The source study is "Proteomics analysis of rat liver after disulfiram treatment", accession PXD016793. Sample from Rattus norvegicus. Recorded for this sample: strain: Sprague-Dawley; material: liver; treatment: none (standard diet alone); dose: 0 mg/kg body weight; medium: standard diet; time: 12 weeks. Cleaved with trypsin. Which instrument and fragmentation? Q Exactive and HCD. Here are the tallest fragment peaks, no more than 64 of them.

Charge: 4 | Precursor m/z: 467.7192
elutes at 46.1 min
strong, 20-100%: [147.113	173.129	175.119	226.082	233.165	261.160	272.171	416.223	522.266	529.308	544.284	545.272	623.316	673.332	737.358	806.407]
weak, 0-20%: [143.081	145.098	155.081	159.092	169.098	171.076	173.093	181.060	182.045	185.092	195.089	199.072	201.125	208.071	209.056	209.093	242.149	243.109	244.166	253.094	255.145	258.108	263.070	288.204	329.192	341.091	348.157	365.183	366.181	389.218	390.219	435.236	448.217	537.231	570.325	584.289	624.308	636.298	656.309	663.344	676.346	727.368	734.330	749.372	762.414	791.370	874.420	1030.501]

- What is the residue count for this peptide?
  Number of residues: 16.

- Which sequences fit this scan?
  ENC(+57.02)PSLHGVHNTSYPR (confidence 0.99)

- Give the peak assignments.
  175.119 -> y1+, 272.171 -> y2+, 435.236 -> y3+, 522.266 -> y4+, 623.316 -> y5+, 737.358 -> y6+, 874.420 -> y7+, 1030.501 -> y9+, 584.289 -> y10++, 255.145 -> y2-NH3+, 226.082 -> b2-H2O+, 348.157 -> int. SYP
Likely co-fragmented peptide: AADM(+15.99)LSGPR (2+, m/z 467.23): 143.081 -> b2+, 258.108 -> b3+, 329.192 -> y3+, 416.223 -> y4+, 529.308 -> y5+, 676.346 -> y6+, 791.370 -> y7+